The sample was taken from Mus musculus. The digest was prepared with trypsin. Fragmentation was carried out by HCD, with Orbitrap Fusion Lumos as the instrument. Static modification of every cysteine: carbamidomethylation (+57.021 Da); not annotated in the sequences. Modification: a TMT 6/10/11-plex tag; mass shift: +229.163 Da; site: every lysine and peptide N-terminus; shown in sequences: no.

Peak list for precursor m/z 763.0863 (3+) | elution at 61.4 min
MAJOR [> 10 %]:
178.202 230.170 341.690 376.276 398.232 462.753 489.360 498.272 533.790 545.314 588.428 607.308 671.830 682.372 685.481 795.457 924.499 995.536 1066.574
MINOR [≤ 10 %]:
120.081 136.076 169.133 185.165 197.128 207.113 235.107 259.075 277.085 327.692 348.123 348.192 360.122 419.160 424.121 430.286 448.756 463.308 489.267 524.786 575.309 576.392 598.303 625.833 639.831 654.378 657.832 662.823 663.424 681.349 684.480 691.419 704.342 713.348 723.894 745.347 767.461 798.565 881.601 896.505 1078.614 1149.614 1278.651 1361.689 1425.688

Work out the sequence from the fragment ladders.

The precursor sits at m/z 763.0863 with charge 3+, so the neutral mass is 2286.237 Da.

y series (read from the C-terminus; start 19.018, water plus a proton):
y1 376.276: +357.258 = K(+229.16)
y2 489.360: +113.084 = L/I
y3 588.428: +99.068 = V
y4 685.481: +97.053 = P
y5 798.565: +113.084 = L/I
Gap from the last y ion to MH+: 1488.68 = a stretch of undetermined residues

b series, N-terminal end first, starting from the mass of a proton (1.007):
b2 430.286: +429.279 = a gap that could be L/I + S, or T + V, after taking off the terminal +229.16
b3 545.314: +115.028 = D
b4 682.372: +137.058 = H
b5 795.457: +113.085 = L/I
b6 924.499: +129.042 = E
b7 995.536: +71.037 = A
b8 1066.574: +71.038 = A

Across the two ladders, b 1066.574 to the complement of y 798.565: 423.11 = a stretch of undetermined residues

Reading, N- to C-terminus: [429.279 Da]DHLEAA[423.11 Da]LPVLK (unresolved stretches are given as masses). Any L could be I.

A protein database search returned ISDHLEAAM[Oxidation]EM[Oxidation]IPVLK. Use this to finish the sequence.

429.279 Da is [TMT6plex]-IS, whose residues add up to 429.279.
423.11 Da is M[Oxidation]EM[Oxidation], whose residues add up to 423.113.
The whole peptide comes to 2286.237 Da, against 2286.237 measured.

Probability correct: 99%
Ion assignments:
169.133 → int(PV-CO)
197.128 → int(PV)
230.170 → cleaved tag
259.075 → int(M[Oxidation]E-H2O)
277.085 → int(M[Oxidation]E)
341.690 → b4++
348.123 → int(AM[Oxidation]E)
376.276 → y1
398.232 → b5++
419.160 → int(EAAM[Oxidation])
424.121 → int(M[Oxidation]EM[Oxidation])
430.286 → b2
462.753 → b6++
489.267 → b7-H2O++
489.360 → y2
498.272 → b7++
524.786 → b8-H2O++
533.790 → b8++
545.314 → b3
588.428 → y3
598.303 → b9-H2O++
607.308 → b9++
654.378 → a4
662.823 → b10-H2O++
671.830 → b10++
682.372 → b4
685.481 → y4
745.347 → b11++
767.461 → a5
795.457 → b5
798.565 → y5
881.601 → y6-CH4SO
896.505 → a6
924.499 → b6
995.536 → b7
1066.574 → b8
1149.614 → b9-CH4SO
1278.651 → b10-CH4SO
1425.688 → b11-CH4SO